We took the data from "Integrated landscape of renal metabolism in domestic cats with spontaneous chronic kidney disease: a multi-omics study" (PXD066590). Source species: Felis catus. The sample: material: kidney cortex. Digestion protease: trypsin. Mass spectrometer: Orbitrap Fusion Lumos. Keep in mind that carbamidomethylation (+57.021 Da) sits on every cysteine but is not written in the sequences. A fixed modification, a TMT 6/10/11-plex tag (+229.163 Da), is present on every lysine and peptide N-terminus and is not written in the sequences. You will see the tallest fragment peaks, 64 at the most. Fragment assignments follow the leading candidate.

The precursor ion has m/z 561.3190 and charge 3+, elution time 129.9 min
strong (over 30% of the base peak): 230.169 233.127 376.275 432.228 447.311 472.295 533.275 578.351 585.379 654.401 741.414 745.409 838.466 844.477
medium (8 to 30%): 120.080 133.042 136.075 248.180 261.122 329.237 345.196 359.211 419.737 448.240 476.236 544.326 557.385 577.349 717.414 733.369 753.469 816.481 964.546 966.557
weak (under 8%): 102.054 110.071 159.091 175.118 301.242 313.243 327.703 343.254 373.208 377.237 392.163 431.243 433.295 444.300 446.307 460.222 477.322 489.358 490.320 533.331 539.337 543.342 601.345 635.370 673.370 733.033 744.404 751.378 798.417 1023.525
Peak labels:
  102.054 Imm-E
  133.042 Imm-C(cam)
  136.075 Imm-Y
  230.169 cleaved tag
  233.127 PY-CO internal
  261.122 PY internal
  359.211 b1
  376.275 y1
  392.163 PYM internal
  419.737 y5^2
  444.300 a2
  447.311 y2
  472.295 b2
  557.385 a3
  578.351 y3
  585.379 b3
  717.414 a4
  741.414 y4
  745.409 b4
  816.481 a5
  838.466 y5
  844.477 b5
Top candidate: ELICVPYMAK, 70% or EIICVPYMAK, 30%
Precursor neutral mass: 1680.935 Da